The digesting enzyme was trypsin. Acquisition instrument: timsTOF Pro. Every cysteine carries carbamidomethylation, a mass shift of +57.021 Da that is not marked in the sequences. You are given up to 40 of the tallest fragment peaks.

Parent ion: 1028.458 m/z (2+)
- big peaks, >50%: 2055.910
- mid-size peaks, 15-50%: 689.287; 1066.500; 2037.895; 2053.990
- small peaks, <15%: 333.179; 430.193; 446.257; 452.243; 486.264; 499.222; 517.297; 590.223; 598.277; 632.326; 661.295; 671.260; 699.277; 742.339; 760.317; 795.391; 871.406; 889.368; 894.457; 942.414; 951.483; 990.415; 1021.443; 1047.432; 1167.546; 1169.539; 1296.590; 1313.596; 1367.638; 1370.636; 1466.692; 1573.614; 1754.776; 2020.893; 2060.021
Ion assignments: parent (2055.910) | y10 (1066.500) | b6 (689.287) | y13 (1367.638) | y11 (1167.546) | y12 (1296.590) | b8 (889.368) | y16 (1754.776) | b9 (990.415) | y14 (1466.692) | b5 (590.223) | y7 (795.391) | b4 (430.193) | y5 (517.297) | y6 (632.326) | y8 (894.457) | b7 (760.317) | y3 (333.179) | a6 (661.295) | y4 (446.257) | b10 (1047.432) | y17^2+ (942.414)
Proposed peptide: ATEQCVAETGDVYDALADK
P(correct): 0.99
PTMs: only the fixed ones | Chemical formula: C85H134N22O35S | Calculated mass: 2054.9103 Da | Bond coverage: 15 of 18 | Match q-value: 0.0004